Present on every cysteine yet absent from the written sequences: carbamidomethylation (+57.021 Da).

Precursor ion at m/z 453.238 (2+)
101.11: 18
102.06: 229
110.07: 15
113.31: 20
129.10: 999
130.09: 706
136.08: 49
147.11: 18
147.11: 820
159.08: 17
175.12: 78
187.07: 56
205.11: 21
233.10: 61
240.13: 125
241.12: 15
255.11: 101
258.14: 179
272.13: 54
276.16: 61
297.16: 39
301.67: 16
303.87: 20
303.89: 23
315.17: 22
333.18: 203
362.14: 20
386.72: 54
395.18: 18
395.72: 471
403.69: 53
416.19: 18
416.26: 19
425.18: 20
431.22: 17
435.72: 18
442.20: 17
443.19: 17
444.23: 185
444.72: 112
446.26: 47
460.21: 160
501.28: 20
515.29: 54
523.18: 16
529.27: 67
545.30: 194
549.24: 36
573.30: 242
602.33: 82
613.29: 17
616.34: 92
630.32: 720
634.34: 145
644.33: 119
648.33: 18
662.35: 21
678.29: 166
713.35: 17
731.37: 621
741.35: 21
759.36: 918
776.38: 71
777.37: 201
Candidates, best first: {"DRSTLGEK": 0.99}
Mods: none
Monoisotopic mass: 904.4614 Da
Bonds covered: 6 of 7
From protein: Cofilin-2 (CFL2, Q9Y281)
Species: Homo sapiens
Observed mass: 904.461 Da
Residues whose order the peaks leave open: S3-T4
Peaks accounted for: 147.11 (y1), 276.16 (y2), 333.18 (y3), 446.26 (y4), 634.34 (y6), 395.72 (y7²⁺), 272.13 (b2), 460.21 (b4), 573.30 (b5), 630.32 (b6), 759.36 (b7), 129.10 (y1-H2O), 130.09 (y1-NH3), 258.14 (y2-H2O), 315.17 (y3-H2O), 386.72 (y7-H2O²⁺), 255.11 (b2-NH3), 442.20 (b4-H2O), 443.19 (b4-NH3), 613.29 (b6-NH3), 741.35 (b7-H2O), 545.30 (a5), 602.33 (a6), 731.37 (a7), 444.23 (precursor-H2O²⁺), 444.72 (precursor-NH3²⁺), 159.08 (int(GE-CO)), 187.07 (int(GE)), 101.11 (Imm-K), 102.06 (Imm-E)

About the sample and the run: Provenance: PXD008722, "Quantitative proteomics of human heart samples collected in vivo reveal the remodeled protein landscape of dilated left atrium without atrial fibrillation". Derived from Homo sapiens. The sample: material: right atrium biopsy; clinical group: mitral valve regurgitation; fraction: 3. Proteolysis: trypsin. Run on Q Exactive, fragmented with HCD.